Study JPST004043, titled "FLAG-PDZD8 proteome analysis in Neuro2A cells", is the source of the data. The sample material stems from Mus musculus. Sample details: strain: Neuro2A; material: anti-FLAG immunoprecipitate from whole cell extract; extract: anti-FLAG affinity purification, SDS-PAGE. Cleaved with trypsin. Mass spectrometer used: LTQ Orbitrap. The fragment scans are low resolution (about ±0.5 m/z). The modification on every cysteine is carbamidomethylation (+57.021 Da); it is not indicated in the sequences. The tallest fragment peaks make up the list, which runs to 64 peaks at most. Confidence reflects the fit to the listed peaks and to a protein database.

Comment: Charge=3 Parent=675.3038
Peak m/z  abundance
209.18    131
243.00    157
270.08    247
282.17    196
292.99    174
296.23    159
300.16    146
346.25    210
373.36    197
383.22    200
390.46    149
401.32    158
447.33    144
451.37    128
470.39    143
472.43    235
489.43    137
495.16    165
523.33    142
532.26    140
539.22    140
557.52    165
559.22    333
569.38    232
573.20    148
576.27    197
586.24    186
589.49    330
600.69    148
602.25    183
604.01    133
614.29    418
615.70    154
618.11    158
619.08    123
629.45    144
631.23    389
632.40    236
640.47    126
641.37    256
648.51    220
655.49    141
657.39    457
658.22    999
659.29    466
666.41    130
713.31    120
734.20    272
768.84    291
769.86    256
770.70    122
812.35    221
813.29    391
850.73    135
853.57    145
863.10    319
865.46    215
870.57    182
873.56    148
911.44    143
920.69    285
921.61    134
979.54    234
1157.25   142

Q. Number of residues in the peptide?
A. It contains 17 residues.

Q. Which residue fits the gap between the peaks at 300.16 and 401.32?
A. Gap of 101.16 observed, consistent with residue mass 101.05 for threonine (T).

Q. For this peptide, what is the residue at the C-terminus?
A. K, lysine.

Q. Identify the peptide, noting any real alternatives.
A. SPDTSAYCYETMEKITK (prob. 99%)

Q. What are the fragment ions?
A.
y15^3 614.29
b6 559.22
y14^2 863.10
y15^2 920.69
y8 979.54
y13^2 812.35
b4-H2O 383.22
b3-H2O 282.17
b4 401.32
b3 300.16
b11-H2O^2 629.45
b9^2 523.33
y4 489.43

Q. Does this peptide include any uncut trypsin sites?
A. Cleavage was missed after K14, for a total of 1.

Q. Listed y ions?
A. y4, y8, y13, y14 and y15.